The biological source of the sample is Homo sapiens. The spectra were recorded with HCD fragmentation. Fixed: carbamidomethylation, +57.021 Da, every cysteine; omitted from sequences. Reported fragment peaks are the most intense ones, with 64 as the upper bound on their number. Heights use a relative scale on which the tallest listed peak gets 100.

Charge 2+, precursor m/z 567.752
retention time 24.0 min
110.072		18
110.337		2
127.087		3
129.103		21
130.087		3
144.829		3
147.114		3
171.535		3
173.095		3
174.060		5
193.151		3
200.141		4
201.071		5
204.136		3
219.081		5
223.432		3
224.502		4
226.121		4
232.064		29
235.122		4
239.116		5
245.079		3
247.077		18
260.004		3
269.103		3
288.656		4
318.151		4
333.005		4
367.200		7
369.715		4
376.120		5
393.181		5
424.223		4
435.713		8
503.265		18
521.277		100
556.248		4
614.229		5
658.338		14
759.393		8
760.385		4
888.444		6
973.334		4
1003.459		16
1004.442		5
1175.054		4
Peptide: MDETHPGYGK
ID confidence: very strong, 99%
Next best: none
Chemical formula: C48H71N13O17S | Calculated mass: 1133.4812 Da | Matched intensity: 64% | Bond coverage: 9 of 9 | Source protein: Phosphorylase b kinase gamma catalytic chain, liver/testis isoform (PHKG2, P15735) | Protein positions: 203-212 | Residues the ladder does not order: none
Peak annotations:
* 110.072 = H immonium
* 129.103 = y1-H2O
* 130.087 = y1-NH3
* 147.114 = y1
* 204.136 = y2
* 219.081 = a2
* 235.122 = internal HP
* 239.116 = internal TH
* 245.079 = internal DE
* 247.077 = b2
* 367.200 = y3
* 376.120 = b3
* 424.223 = y4
* 435.713 = y8-H2O^2
* 521.277 = y5
* 614.229 = b5
* 658.338 = y6
* 759.393 = y7
* 1003.459 = y9